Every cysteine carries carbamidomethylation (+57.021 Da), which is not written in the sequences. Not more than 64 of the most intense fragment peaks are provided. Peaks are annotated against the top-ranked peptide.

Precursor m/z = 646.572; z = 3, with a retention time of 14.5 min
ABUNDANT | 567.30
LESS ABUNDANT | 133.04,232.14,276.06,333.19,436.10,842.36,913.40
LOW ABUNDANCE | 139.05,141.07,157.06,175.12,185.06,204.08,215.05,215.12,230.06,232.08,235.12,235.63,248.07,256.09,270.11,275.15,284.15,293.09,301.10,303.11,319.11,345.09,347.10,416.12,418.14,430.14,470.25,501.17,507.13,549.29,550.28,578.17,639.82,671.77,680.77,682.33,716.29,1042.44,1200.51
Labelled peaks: {"175.12": "y(1)", "232.14": "y(2)", "333.19": "y(3)", "470.25": "y(4)", "235.63": "y(4)(2+)", "567.30": "y(5)", "284.15": "y(5)(2+)", "682.33": "y(6)", "842.36": "y(7)", "913.40": "y(8)", "1042.44": "y(9)", "1200.51": "y(11)", "680.77": "y(12)(2+)", "716.29": "y(13)(2+)", "276.06": "b(2)", "436.10": "b(3)", "507.13": "b(4)", "578.17": "b(5)", "215.12": "y(2)-NH3", "549.29": "y(5)-H2O", "550.28": "y(5)-NH3", "275.15": "y(5)-H2O(2+)", "671.77": "y(12)-H2O(2+)", "133.04": "a(1)", "248.07": "a(2)", "204.08": "internal CA-CO", "232.08": "internal CA", "235.12": "internal PH", "301.10": "internal CGT-H2O", "303.11": "internal CAA", "319.11": "internal CGT", "347.10": "internal DCA", "418.14": "internal DCAA"}
Potential peptides:
#1 CDCAACGTEACDPHTGR 0.99
Elemental formula: C71H112N26O30S4 | Monoisotopic mass: 1936.6921 Da | Bonds covered: 14 of 16 | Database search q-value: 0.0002 | Organism: Canis lupus | Precursor neutral mass: 1936.694 Da

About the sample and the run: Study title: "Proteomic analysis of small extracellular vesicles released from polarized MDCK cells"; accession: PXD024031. The sample derives from Canis lupus familiaris. Experimental condition: strain: MDCK; material: small extracellular vesicles (100,000 g pellet) from conditioned medium; medium: culture medium without fetal bovine serum. Proteolytic enzyme: trypsin. Measured on Q Exactive.